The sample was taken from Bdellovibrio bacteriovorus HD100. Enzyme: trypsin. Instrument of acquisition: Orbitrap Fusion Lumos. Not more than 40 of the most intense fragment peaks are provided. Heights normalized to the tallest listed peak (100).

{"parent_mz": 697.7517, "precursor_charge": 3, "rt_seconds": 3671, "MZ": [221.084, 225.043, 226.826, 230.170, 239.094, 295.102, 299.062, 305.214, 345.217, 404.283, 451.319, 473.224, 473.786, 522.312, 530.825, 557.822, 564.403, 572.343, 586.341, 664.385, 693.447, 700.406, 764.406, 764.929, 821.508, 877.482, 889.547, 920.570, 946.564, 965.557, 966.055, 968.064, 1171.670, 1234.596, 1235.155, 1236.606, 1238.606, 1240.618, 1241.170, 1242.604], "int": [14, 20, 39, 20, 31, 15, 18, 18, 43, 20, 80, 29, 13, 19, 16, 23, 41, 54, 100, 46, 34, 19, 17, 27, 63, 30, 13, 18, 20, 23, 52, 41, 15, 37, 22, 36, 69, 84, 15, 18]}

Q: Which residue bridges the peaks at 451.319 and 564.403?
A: The distance between the peaks is 113.084, which fits the residue mass of leucine or isoleucine (L/I), 113.084.

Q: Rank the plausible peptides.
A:
1. [+304.2071]-RIDTVGPQVGAELK[+304.2071] - 0.99

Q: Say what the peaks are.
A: 586.341 b8++; 451.319 y1+; 821.508 y5+; 664.385 b10++; 345.217 b3++; 564.403 y2+; 693.447 y3+; 946.564 b6+; 522.312 b7++; 920.570 y6+; 305.214 intact tag; 1171.670 b8+; 889.547 b5+; 473.786 b6++

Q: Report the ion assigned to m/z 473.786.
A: That's b6++ at m/z 473.786, in other words the first 6 residues (RIDTVG), charge 2+.

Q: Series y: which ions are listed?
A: y1, y2, y3, y5 and y6.

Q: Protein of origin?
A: Protein-export membrane protein SecF (secF, Q6MKZ3), residues 132 to 145.

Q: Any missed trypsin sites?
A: 1 missed: after R1.